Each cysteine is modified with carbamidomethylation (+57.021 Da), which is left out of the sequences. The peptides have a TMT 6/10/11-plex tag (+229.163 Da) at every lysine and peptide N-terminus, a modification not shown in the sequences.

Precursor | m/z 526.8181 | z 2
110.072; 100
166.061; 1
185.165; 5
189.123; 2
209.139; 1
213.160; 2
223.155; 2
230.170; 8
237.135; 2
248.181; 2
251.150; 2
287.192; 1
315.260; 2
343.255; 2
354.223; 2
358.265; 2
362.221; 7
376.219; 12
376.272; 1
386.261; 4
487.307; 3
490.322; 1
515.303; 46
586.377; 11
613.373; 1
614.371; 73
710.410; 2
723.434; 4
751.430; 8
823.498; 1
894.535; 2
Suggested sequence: GVEVHIVA (confidence 0.98)
Modified residues: only the fixed ones
Elemental formula: C45[13C]4H82N11[15N]O13
Theoretical neutral mass: 1051.6229 Da
Explained intensity: 92%
Backbone bonds with an ion: 6 of 7
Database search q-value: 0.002
Protein match: Isochorismatase domain-containing protein 1 (ISOC1, Q96CN7)
Protein's organism: Homo sapiens
Peptide ends: one end was not made by the enzyme
Residues whose order the peaks leave open: V7-A8
Annotation:
110.072: H immonium
185.165: int IV-CO
189.123: y_2
209.139: int VH-CO
213.160: int IV
223.155: int HI-CO
230.170: tag ion
237.135: int VH
251.150: int HI
287.192: b_1
358.265: a_2
376.219: b_5 2+
386.261: b_2
487.307: a_3
515.303: b_3
586.377: a_4
614.371: b_4
723.434: a_5
751.430: b_5

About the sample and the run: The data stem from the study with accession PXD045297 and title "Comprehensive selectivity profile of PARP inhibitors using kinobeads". The sample was prepared from Homo sapiens. Sample details: material: lysate mix of HEK293, K-562, HepG2 cells and placenta; method: kinobeads pull-down, TMT labelled. Proteolysis was carried out with trypsin.